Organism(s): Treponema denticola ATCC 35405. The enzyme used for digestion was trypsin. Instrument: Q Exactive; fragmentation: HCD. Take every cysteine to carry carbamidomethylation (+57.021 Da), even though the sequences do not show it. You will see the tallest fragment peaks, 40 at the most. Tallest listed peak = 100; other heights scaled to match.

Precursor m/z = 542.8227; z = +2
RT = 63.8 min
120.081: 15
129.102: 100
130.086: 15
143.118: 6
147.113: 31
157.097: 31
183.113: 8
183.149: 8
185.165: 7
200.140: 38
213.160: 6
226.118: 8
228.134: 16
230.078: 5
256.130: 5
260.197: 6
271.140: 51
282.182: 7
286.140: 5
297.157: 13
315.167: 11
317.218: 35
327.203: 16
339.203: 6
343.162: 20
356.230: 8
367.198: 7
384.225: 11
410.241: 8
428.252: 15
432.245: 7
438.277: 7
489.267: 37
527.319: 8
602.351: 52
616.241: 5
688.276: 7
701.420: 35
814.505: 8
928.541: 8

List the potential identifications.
{"GVNLVLGDGIK": "99%"}

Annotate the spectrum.
129.102	a2
130.086	y1-NH3
147.113	y1
157.097	b2
185.165	internal LV-CO
200.140	internal NL-CO
213.160	internal LV
228.134	internal NL
230.078	internal GDG
260.197	y2
271.140	b3
286.140	internal LGD
317.218	y3
327.203	internal VNL
343.162	internal LGDG
356.230	a4
367.198	b4-NH3
384.225	b4
432.245	y4
489.267	y5
602.351	y6
701.420	y7
814.505	y8
928.541	y9

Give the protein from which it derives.
Coenzyme A disulfide reductase, putative (TDE_0153, Q73RD6), residues 208 to 218.